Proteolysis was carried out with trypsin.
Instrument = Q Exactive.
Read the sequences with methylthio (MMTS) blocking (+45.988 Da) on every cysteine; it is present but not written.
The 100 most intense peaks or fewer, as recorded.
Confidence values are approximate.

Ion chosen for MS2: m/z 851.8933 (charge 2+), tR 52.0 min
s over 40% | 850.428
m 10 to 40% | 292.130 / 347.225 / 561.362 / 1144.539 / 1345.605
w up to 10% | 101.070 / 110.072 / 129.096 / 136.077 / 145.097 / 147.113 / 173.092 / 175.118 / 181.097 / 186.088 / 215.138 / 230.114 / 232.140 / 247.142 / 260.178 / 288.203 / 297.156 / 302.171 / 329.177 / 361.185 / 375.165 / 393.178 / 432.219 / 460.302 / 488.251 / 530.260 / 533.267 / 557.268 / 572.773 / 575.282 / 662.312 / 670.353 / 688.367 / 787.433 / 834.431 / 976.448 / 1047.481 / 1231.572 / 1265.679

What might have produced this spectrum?
TAGQNSPAQWETAGER
Reliability: 99%
Other candidates: none

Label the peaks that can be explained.
- y1, 175.118
- y3, 361.185
- y4, 432.219
- y5, 533.267
- y6, 662.312
- y8, 976.448
- y9, 1047.481
- y10, 1144.539
- y10²⁺, 572.773
- y11, 1231.572
- y12, 1345.605
- b2, 173.092
- b3, 230.114
- a2, 145.097
- int. PAQ, 297.156
- Imm-Q, 101.070

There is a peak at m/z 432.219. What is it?
m/z 432.219 is assigned as y4, that is, the last 4 residues (AGER), charge 1+.

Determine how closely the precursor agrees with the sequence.
+0.8 ppm, based on a calculated m/z of 851.8926.

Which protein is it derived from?
LEM domain-containing protein 2 (LEMD2, A0A8V1AFN1), residues 288 to 303.